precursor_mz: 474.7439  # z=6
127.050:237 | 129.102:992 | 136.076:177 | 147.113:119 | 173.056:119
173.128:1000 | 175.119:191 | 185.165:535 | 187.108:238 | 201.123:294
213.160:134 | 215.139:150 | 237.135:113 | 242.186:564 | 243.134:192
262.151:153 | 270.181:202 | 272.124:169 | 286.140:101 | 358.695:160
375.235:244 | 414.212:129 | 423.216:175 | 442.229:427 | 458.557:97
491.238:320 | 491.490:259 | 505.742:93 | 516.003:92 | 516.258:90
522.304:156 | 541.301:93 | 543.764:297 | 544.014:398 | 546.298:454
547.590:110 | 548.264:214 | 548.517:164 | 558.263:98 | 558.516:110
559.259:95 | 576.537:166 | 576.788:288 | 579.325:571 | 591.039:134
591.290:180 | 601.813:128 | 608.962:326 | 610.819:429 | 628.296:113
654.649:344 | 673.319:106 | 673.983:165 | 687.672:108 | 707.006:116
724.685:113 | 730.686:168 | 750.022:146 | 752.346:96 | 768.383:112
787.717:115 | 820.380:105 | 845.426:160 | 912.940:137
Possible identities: {"[+57.0215]-VLGDVIEVHGKHEERQDEHGFISR": 0.60, "VLGD[+57.0215]VIEVHGKHEERQDEHGFISR": 0.10, "anything else": 0.30}
The peaks do not settle the modification site.
Precursor neutral mass: 2842.420 Da
Ion assignments for the first candidate:
127.050:237 (?) | 129.102:992 (a1+) | 136.076:177 (?) | 147.113:119 (?) | 173.056:119 (?)
173.128:1000 (?) | 175.119:191 (y1+) | 185.165:535 (?) | 187.108:238 (?) | 201.123:294 (?)
213.160:134 (?) | 215.139:150 (?) | 237.135:113 (?) | 242.186:564 (a2+) | 243.134:192 (?)
262.151:153 (y2+) | 270.181:202 (b2+) | 272.124:169 (internal-GDV) | 286.140:101 (internal-LGD) | 358.695:160 (y6++)
375.235:244 (y3+) | 414.212:129 (y7-H2O++) | 423.216:175 (y7++) | 442.229:427 (b4+) | 458.557:97 (y11+++)
491.238:320 (?) | 491.490:259 (?) | 505.742:93 (?) | 516.003:92 (?) | 516.258:90 (?)
522.304:156 (y4+) | 541.301:93 (b5+) | 543.764:297 (?) | 544.014:398 (?) | 546.298:454 (?)
547.590:110 (?) | 548.264:214 (?) | 548.517:164 (?) | 558.263:98 (?) | 558.516:110 (?)
559.259:95 (?) | 576.537:166 (?) | 576.788:288 (?) | 579.325:571 (y5+) | 591.039:134 (?)
591.290:180 (?) | 601.813:128 (?) | 608.962:326 (y15+++) | 610.819:429 (?) | 628.296:113 (?)
654.649:344 (y16+++) | 673.319:106 (?) | 673.983:165 (?) | 687.672:108 (y17+++) | 707.006:116 (?)
724.685:113 (?) | 730.686:168 (y18+++) | 750.022:146 (?) | 752.346:96 (?) | 768.383:112 (y19+++)
787.717:115 (?) | 820.380:105 (y13++) | 845.426:160 (y7+) | 912.940:137 (y15++)

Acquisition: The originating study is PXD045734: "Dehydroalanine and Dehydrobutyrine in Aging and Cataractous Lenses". Material from Homo sapiens was analysed. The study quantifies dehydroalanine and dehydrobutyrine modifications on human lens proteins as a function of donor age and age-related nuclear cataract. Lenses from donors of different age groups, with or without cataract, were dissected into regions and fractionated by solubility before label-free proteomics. Recorded for this sample: material: lens fiber cells; extract: urea-insoluble fraction; lens region: cortex. For digestion, trypsin was used. Acquisition: HCD on Q Exactive.